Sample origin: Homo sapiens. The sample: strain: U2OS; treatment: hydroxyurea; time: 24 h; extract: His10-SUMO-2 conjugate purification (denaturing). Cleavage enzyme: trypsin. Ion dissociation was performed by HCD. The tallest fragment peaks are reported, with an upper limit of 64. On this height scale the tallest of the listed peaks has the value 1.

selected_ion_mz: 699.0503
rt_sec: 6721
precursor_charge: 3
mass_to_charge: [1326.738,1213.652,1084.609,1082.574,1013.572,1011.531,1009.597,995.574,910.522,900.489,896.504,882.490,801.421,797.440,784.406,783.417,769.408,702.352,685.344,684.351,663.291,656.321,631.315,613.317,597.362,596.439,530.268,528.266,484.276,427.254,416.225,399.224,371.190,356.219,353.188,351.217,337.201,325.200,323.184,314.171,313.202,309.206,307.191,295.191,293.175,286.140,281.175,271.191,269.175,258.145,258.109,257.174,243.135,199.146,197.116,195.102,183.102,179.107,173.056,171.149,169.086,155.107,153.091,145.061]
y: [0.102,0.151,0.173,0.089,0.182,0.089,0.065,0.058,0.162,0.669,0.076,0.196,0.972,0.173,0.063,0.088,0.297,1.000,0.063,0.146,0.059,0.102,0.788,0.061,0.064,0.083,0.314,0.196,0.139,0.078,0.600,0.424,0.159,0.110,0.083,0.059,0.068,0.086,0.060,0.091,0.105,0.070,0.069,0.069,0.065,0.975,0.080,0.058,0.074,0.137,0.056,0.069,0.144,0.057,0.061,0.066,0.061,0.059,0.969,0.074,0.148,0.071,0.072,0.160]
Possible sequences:
  (carb)-EILEQLLEAIVVATNPSGR (prob. 0.99)
Modifications: carbamylation on the N-terminus
Molecular formula: C91H155N25O31
Monoisotopic mass: 2094.1321 Da
Explained intensity: 79%
Species: Homo sapiens
Precursor neutral mass: 2094.129 Da
Order not fixed by the main ion series: P16-R19
Annotation:
* 145.06 = a1
* 171.15 = internal VV-CO
* 173.06 = b1
* 199.15 = internal VV
* 243.14 = internal LE
* 258.11 = internal EQ
* 258.15 = a2
* 286.14 = b2
* 314.17 = internal LEA
* 356.22 = internal ILE
* 371.19 = internal LEQ
* 399.22 = b3
* 416.23 = y4
* 427.25 = internal LLEA
* 484.28 = internal ILEQ
* 528.27 = b4
* 530.27 = y5
* 631.32 = y6
* 656.32 = b5
* 702.35 = y7
* 769.41 = b6
* 783.42 = y8-H2O
* 801.42 = y8
* 882.49 = b7
* 896.50 = y17-H2O++
* 900.49 = y9
* 1011.53 = b8
* 1013.57 = y10
* 1082.57 = b9
* 1084.61 = y11
* 1213.65 = y12
* 1326.74 = y13